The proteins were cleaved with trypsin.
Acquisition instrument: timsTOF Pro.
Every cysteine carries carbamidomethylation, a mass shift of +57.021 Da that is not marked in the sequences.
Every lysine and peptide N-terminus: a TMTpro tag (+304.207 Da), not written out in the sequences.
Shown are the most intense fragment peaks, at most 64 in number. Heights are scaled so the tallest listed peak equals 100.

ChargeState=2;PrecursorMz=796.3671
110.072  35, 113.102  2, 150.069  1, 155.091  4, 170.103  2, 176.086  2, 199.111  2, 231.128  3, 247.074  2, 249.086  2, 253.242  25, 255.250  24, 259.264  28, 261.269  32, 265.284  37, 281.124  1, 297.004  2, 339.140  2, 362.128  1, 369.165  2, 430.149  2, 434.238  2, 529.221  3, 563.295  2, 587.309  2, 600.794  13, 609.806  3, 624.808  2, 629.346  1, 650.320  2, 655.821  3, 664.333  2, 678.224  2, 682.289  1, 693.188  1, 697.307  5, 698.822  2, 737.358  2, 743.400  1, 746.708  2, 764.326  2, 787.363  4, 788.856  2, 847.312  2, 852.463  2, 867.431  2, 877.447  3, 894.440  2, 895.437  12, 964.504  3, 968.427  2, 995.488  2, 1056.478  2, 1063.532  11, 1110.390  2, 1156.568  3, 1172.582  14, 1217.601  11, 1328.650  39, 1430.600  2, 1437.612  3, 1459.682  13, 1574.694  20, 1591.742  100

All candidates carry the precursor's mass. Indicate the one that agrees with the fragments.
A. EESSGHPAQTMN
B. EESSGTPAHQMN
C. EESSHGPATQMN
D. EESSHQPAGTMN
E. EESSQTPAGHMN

Choice B (EESSGTPAHQMN). The b and y ions that match come to 5 for A, 10 for B, 6 for C, 5 for D and 7 for E.

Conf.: 0.99
Identified fragments:
- 1591.742: p
- 1328.650: b10
- 110.072: imm. H
- 600.794: b9++
- 1459.682: b11
- 895.437: b6
- 1063.532: b8
- 697.307: y6
- 787.363: p-H2O++
- 655.821: b10-H2O++
- 529.221: y4
- 563.295: b2
- 737.358: b4
- 650.320: b3
- 247.074: y2-NH3